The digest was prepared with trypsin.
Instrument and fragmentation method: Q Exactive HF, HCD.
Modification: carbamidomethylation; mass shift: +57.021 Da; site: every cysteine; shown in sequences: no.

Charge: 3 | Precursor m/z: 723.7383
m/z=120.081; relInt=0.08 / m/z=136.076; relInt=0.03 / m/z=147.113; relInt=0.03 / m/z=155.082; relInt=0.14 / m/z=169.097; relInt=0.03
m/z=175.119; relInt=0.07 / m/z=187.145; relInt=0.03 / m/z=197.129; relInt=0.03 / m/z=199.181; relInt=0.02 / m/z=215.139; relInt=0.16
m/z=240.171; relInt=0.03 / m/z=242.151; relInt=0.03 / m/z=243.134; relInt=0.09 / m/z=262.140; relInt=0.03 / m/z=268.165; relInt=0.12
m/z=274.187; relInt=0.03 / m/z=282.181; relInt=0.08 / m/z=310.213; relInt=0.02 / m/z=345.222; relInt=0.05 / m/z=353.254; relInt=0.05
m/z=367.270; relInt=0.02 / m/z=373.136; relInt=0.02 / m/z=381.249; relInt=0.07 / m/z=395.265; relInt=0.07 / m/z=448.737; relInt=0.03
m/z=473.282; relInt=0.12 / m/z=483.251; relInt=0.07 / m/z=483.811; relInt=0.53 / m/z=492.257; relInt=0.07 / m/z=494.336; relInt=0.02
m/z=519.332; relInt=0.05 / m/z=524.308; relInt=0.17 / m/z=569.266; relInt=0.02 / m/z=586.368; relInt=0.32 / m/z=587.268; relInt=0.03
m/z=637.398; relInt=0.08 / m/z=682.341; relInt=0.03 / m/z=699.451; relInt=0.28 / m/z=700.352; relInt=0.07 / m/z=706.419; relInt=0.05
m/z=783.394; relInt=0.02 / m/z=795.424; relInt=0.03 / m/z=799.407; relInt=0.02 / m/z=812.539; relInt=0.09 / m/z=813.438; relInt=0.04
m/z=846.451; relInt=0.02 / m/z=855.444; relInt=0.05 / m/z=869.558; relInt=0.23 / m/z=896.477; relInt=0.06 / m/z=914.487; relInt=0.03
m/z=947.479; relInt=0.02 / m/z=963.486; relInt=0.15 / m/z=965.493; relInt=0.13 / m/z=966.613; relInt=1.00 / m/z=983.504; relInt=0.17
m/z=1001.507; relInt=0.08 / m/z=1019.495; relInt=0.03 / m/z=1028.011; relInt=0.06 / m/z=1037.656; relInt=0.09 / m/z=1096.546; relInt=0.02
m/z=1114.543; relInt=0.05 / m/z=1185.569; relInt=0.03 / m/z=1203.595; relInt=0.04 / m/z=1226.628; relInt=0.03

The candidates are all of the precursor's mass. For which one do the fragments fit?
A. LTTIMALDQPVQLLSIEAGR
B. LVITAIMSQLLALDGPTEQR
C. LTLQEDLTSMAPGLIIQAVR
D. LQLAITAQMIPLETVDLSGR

It's C: LTLQEDLTSMAPGLIIQAVR. Matched ions (b and y): 2 for A, 1 for B, 18 for C and 2 for D.

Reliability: 99%
Explained peaks: 155.082 (int PG), 169.097 (int AP), 175.119 (y1), 187.145 (a2), 197.129 (b2-H2O), 215.139 (b2), 242.151 (int LQ), 268.165 (int PGL), 274.187 (y2), 310.213 (b3-H2O), 345.222 (y3), 373.136 (int QED), 381.249 (int PGLI), 473.282 (y4), 483.811 (y9++), 494.336 (int PGLII), 519.332 (y10++), 586.368 (y5), 682.341 (b6-H2O), 699.451 (y6), 700.352 (b6), 795.424 (b7-H2O), 812.539 (y7), 813.438 (b7), 869.558 (y8), 896.477 (b8-H2O), 914.487 (b8), 966.613 (y9), 983.504 (b9-H2O), 1001.507 (b9), 1037.656 (y10), 1114.543 (b10-H2O), 1185.569 (b11-H2O), 1203.595 (b11)